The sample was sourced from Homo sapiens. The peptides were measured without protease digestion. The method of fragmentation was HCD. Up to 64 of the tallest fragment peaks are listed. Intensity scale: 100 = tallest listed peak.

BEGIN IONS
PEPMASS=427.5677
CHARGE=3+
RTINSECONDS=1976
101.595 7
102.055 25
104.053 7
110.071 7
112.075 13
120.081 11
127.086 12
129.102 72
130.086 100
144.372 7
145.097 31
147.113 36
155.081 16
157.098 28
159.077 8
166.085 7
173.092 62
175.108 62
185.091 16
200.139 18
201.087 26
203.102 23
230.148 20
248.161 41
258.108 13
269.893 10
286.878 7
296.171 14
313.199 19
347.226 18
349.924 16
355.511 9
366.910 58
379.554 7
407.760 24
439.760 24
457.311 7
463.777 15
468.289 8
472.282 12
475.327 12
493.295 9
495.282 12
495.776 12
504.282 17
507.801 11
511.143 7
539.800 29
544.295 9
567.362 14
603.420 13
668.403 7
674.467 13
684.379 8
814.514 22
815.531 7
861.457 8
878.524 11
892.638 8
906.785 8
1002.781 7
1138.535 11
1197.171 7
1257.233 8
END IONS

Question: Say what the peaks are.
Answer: {"102.06": "imm E", "104.05": "imm M", "129.10": "y1-18", "130.09": "y1-17", "147.11": "y1", "175.11": "a2", "185.09": "b2-18", "203.10": "b2", "230.15": "y2-18", "248.16": "y2", "258.11": "internal AEG", "347.23": "y3", "407.76": "y8-64^2", "439.76": "y8^2", "457.31": "y4-18", "472.28": "y9-64^2", "475.33": "y4", "495.28": "y9-18^2", "495.78": "y9-17^2", "504.28": "y9^2", "507.80": "y10-64^2", "539.80": "y10^2", "603.42": "y5", "674.47": "y6", "814.51": "y8-64", "878.52": "y8"}

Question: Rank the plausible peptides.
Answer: TTAEGM(+15.99)AKKVTK
Chance of being right: 0.99

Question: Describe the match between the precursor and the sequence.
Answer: We calculate m/z 427.5675, so the error is +0.5 ppm.

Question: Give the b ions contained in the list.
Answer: b2.